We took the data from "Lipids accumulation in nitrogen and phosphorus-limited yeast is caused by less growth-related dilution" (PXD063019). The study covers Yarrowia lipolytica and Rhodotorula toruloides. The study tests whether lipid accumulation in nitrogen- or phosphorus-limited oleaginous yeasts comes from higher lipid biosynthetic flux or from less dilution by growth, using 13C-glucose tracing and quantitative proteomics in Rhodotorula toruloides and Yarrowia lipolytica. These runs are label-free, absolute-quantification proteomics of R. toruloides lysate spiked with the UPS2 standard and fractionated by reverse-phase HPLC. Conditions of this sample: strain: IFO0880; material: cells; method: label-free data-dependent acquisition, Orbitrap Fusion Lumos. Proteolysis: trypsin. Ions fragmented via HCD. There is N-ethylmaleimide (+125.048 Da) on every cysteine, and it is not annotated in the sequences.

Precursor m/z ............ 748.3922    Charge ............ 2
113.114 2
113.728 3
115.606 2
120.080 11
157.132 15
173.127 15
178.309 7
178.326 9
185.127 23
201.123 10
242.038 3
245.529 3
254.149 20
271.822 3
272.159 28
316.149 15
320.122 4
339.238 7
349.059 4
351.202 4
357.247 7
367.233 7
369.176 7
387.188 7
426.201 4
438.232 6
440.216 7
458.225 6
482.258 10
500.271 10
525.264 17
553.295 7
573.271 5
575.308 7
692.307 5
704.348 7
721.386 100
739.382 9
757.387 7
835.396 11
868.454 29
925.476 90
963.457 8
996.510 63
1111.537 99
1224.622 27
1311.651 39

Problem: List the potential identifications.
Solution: LASLDAGFPVSSGFK
Certainty: firm
Other contenders: none in contention

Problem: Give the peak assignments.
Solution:
| m/z | ion |
|---|---|
| 120.08 | Imm-F |
| 157.13 | a2 |
| 173.13 | SL-CO internal |
| 185.13 | b2 |
| 201.12 | SL internal |
| 254.15 | b3-H2O |
| 272.16 | b3 |
| 316.15 | SLD internal |
| 351.20 | y3 |
| 367.23 | b4-H2O |
| 387.19 | ASLD internal |
| 438.23 | y4 |
| 482.26 | b5-H2O |
| 500.27 | b5 |
| 525.26 | y5 |
| 553.30 | b6-H2O |
| 721.39 | y7 |
| 739.38 | precursor-H2O++ |
| 757.39 | b8-H2O |
| 868.45 | y8 |
| 925.48 | y9 |
| 996.51 | y10 |
| 1111.54 | y11 |
| 1224.62 | y12 |
| 1311.65 | y13 |
Probable second peptide in the scan: FGDSERPLTFEQMESEIAR (3+, m/z 748.02): b3 320.12, y5 575.31, y7 835.40, y8 963.46